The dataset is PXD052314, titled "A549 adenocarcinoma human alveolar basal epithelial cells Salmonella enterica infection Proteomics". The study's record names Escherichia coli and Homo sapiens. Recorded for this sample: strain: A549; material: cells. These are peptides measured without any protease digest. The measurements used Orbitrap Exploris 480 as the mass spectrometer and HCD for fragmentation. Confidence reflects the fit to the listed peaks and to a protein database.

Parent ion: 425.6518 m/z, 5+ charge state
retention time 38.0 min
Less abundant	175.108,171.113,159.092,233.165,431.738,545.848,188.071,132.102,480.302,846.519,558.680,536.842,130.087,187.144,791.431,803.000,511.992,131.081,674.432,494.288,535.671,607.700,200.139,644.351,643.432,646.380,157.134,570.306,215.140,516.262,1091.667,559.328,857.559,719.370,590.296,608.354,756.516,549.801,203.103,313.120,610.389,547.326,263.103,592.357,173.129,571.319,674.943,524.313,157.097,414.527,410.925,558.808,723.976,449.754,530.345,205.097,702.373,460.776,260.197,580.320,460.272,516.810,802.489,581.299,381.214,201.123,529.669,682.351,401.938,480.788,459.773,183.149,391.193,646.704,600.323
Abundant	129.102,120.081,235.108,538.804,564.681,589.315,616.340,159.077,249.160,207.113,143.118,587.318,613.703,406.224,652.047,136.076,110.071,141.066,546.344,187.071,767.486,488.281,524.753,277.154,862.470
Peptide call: VADFSASVKKPHTLLQRVK
Certainty: almost certain
Modifications: none
Molecular formula: C96H162N28O26
Backbone bonds with an ion: 13 of 18
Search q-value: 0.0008
Protein: GMP synthase [glutamine-hydrolyzing] (GMPS, P49915)
Position in protein: 469-487
Species: Homo sapiens
Measured neutral mass: 2123.223 Da
Ions assigned:
110.071	imm H
120.081	imm F
129.102	y1-H2O
130.087	y1-NH3
143.118	a2
171.113	b2
511.992	y13³⁺
530.345	y4
535.671	y14³⁺
546.344	y9²⁺
564.681	y15³⁺
610.389	y10²⁺
613.703	y16³⁺
643.432	y5
652.047	y17³⁺
674.432	y11²⁺
723.976	y12²⁺
756.516	y6
767.486	y13²⁺
803.000	y14²⁺
846.519	y15²⁺
857.559	y7
1091.667	y9